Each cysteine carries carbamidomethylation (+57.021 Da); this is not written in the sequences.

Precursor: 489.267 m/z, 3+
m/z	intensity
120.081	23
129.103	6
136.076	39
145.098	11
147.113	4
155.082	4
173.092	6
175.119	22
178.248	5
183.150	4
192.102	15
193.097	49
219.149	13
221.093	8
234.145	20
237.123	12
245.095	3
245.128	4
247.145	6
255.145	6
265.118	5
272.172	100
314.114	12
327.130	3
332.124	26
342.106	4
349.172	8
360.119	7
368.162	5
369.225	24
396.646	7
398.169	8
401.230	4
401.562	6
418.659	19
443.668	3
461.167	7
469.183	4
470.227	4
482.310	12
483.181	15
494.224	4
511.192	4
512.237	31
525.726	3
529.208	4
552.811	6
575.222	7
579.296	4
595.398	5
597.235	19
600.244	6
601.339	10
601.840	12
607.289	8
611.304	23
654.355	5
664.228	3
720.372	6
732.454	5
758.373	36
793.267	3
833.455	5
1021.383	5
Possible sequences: {"YTPGLSDHIIPPR": "99%"}
Mods: none | Elemental formula: C67H104N18O19 | Explained intensity: 37% | Bond coverage: 8 of 12 | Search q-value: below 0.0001 | Residues whose order the peaks leave open: Y1-T2, G4-D7
Peak labels: [(272.172, "y2"), (136.076, "Imm-Y"), (369.225, "y3"), (175.119, "y1"), (482.310, "y4"), (601.840, "y11²⁺+i"), (237.123, "a2"), (601.339, "y11²⁺"), (607.289, "internal PGLSDH"), (552.811, "y10²⁺"), (255.145, "y2-NH3"), (401.562, "y11³⁺+i"), (265.118, "b2"), (732.454, "y6"), (595.398, "y5"), (470.227, "internal PGLSD"), (401.230, "y11³⁺")]

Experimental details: Source species: Moorella thermoacetica ATCC 39073. Sample details: strain: ATCC 39073. The sample was digested using trypsin. Fragmentation: HCD; instrument: Orbitrap Fusion Lumos.